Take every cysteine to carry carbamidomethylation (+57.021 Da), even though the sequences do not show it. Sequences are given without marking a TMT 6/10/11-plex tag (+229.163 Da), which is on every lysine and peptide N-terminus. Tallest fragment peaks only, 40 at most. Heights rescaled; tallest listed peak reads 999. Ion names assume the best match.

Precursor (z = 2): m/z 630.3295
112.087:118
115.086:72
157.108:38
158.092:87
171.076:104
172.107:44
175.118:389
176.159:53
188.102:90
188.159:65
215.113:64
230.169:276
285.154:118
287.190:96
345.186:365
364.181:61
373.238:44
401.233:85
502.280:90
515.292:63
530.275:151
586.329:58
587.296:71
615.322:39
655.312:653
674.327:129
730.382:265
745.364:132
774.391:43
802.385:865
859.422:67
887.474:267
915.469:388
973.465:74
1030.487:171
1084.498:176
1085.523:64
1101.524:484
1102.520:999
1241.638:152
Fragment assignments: {"y(1) +R": 175.118, "y(3) +P(+15.99)G": 345.186, "y(5) +GI": 515.292, "y(6) +A": 586.329, "y(8) +GS": 730.382, "y(9) +E": 859.422, "y(10) +N": 973.465, "b(1) +G": 287.190, "b(2) +N": 401.233, "b(3) +E": 530.275, "b(4) +G": 587.296, "b(5) +S": 674.327, "b(6) +A": 745.364, "b(7) +G": 802.385, "b(8) +I": 915.469, "y(1)-H2O": 157.108, "y(1)-NH3": 158.092, "y(2)-NH3": 215.113, "y(6)-NH3^2": 285.154, "a(2)": 373.238, "a(3)": 502.280, "a(7)": 774.391, "a(8)": 887.474, "internal P(+15.99)G": 171.076, "imm. R-NH3": 112.087, "tag ion": 230.169}
First choice: GNEGSAGIP(+15.99)GR
Confidence in the match: fair, 75%

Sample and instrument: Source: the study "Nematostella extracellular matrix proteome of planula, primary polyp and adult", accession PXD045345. In terms of species, the sample is from Nematostella vectensis. The sample: material: decellularized mesoglea (extracellular matrix). The digestion used trypsin. Measurements were performed with Q Exactive as the instrument.